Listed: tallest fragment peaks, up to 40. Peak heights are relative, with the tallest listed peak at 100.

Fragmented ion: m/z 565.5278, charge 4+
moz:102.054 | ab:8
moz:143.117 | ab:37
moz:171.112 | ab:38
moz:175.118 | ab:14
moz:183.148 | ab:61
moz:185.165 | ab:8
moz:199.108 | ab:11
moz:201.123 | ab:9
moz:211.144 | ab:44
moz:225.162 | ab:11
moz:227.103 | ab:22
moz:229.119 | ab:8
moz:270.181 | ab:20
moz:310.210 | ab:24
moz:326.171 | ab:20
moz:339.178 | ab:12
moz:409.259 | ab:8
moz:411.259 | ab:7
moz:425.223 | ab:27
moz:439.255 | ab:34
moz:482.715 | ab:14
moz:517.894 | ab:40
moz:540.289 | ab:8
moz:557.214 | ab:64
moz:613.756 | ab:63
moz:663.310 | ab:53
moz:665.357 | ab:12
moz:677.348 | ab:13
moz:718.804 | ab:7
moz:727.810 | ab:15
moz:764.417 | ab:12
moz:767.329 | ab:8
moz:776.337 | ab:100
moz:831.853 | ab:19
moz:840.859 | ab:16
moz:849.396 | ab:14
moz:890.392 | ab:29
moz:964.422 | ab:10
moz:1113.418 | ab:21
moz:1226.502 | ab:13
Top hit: GLVPIVEPEVLC[+45.9877]DGDHDLHR
Assignment confidence: 0.99
Modified residues: methylthio (MMTS) blocking on C12
Elemental formula: C97H155N27O31S2
Calculated mass: 2258.0824 Da
Precursor mass error: -0.1 ppm
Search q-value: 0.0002
Termini: one end was not made by the enzyme
Ions assigned:
* 175.118 = y1
* 540.289 = y4
* 677.348 = y5
* 339.178 = y5++
* 849.396 = y7
* 964.422 = y8
* 482.715 = y8++
* 1113.418 = y9
* 557.214 = y9++
* 1226.502 = y10
* 613.756 = y10++
* 727.810 = y12++
* 776.337 = y13++
* 517.894 = y13+++
* 840.859 = y14++
* 890.392 = y15++
* 171.112 = b2
* 270.181 = b3
* 718.804 = y12-H2O++
* 767.329 = y13-H2O++
* 831.853 = y14-H2O++
* 143.117 = a2
* 183.148 = int(PI-CO)
* 199.108 = int(EP-CO)
* 201.123 = int(VE-CO)
* 211.144 = int(PI)
* 227.103 = int(EP)
* 229.119 = int(VE)
* 310.210 = int(LVP)
* 326.171 = int(VEP)
* 439.255 = int(PIVE)
* 102.054 = immonium E

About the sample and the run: The sample was taken from Heligmosomoides polygyrus bakeri. Sample details: material: excretory-secretory products; time: L4 stage (6 days post infection). Protease: trypsin. The instrument in this experiment was LTQ Orbitrap Elite.